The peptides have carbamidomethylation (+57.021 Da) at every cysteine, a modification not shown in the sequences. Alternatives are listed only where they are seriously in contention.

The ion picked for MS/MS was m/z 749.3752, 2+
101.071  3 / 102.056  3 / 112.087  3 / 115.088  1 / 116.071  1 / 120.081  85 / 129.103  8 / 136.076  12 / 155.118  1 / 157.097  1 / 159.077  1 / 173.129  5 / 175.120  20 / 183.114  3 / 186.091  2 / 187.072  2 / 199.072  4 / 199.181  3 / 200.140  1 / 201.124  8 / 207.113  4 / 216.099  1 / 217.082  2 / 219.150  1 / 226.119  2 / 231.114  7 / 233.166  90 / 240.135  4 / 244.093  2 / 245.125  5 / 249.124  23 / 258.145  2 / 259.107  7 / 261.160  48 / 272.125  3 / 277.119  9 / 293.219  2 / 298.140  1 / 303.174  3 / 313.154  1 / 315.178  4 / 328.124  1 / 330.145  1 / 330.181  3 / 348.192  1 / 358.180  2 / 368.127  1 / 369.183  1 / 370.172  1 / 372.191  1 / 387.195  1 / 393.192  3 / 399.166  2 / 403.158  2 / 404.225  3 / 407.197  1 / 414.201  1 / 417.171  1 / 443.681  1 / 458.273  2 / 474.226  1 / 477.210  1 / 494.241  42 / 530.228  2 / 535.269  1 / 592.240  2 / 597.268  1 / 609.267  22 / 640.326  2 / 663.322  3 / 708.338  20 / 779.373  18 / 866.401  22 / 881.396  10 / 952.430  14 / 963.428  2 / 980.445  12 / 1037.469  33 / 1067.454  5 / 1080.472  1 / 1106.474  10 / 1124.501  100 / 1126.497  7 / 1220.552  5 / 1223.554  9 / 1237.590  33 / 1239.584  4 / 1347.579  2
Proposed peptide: LFLSGNSAVDTMSR
Match probability: 0.99
Runners-up: nothing close
Elemental formula: C63H104N18O22S; Monoisotopic mass: 1496.7293 Da; Precursor error: +4.3 ppm; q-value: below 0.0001; Observed mass: 1496.736 Da; Stretches of unproven order: L1-F2, M12-S13
Peak annotations: 175.120 = y1; 393.192 = y3; 494.241 = y4; 609.267 = y5; 708.338 = y6; 779.373 = y7; 866.401 = y8; 980.445 = y9; 1037.469 = y10; 1124.501 = y11; 1237.590 = y12; 261.160 = b2; 245.125 = y2-NH3; 477.210 = y4-NH3; 592.240 = y5-NH3; 963.428 = y9-NH3; 1220.552 = y12-NH3; 233.166 = a2; 159.077 = SA internal; 173.129 = LS-CO internal; 183.114 = LS-H2O internal; 199.072 = DT-H2O internal; 201.124 = LS internal; 217.082 = DT internal; 240.135 = LSG-H2O internal; 258.145 = LSG internal; 330.181 = FLS-H2O internal; 348.192 = FLS internal; 372.191 = LSGN internal; 112.087 = imm. R-NH3; 120.081 = imm. F
Apparently also in the isolation window: EFVGDAMSQMTQR, 2+, precursor 750.34. Ions: 277.119 = b2; 404.225 = y3; 535.269 = y4; 663.322 = y5; 881.396 = y7; 952.430 = y8; 1223.554 = y11

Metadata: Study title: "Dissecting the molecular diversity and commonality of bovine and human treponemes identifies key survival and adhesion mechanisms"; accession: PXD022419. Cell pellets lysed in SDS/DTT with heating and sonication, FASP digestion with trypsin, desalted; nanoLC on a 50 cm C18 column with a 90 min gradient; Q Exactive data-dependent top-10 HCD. The sample: material: cell pellet. For digestion, trypsin was used. Measurements were performed with Q Exactive as the instrument.